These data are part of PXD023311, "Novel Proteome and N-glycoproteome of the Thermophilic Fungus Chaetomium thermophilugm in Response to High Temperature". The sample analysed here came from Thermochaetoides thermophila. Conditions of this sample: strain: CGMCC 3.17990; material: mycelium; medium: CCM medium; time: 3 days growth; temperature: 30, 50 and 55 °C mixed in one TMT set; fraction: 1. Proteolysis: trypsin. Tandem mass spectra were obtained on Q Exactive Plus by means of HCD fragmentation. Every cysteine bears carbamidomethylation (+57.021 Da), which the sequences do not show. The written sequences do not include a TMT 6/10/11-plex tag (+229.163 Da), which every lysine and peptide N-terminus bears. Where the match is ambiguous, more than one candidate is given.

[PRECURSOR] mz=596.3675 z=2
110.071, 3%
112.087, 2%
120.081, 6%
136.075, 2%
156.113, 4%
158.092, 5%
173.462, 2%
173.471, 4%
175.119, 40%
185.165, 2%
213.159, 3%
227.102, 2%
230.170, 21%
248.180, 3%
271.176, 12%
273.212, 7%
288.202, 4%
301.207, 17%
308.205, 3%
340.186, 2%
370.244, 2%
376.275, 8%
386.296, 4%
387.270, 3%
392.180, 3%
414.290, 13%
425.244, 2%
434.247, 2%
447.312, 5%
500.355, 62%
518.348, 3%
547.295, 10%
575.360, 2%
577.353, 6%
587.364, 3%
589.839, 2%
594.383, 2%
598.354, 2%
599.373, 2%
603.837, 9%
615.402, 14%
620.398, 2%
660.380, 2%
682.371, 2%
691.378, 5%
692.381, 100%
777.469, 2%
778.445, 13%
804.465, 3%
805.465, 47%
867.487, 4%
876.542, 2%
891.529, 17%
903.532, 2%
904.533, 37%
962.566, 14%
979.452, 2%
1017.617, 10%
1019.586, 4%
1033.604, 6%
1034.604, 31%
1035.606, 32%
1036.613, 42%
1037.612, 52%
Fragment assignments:
* 175.119 = y1 +R
* 288.202 = y2 +L
* 387.270 = y3 +V
* 500.355 = y4 +I
* 778.445 = y6 +YD
* 891.529 = y7 +I
* 301.207 = b1 +A
* 414.290 = b2 +I
* 577.353 = b3 +Y
* 692.381 = b4 +D
* 805.465 = b5 +I
* 904.533 = b6 +V
* 1017.617 = b7 +L
* 158.092 = y1-NH3
* 271.176 = y2-NH3
* 370.244 = y3-NH3
* 598.354 = y5-NH3
* 273.212 = a1
* 386.296 = a2
* 777.469 = a5
* 876.542 = a6
* 587.364 = precursor-H2O^2
* 185.165 = internal IV-CO
* 213.159 = internal IV
* 392.180 = internal IYD
* 112.087 = imm R-NH3
* 136.075 = imm Y
* 230.170 = tag ion
Interpretation: AIYDIVLR (prob. 0.99)
PTMs: only the fixed ones
Molecular formula: C53[13C]4H95N12[15N]O14
Matched intensity: 60%
Backbone bonds with an ion: 7 of 7
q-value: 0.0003
Protein match: Xaa-Pro aminopeptidase (CTHT_0021370, G0S3I4)
Protein positions: 290-297
Measured neutral mass: 1190.720 Da
Order not fixed by the main ion series: none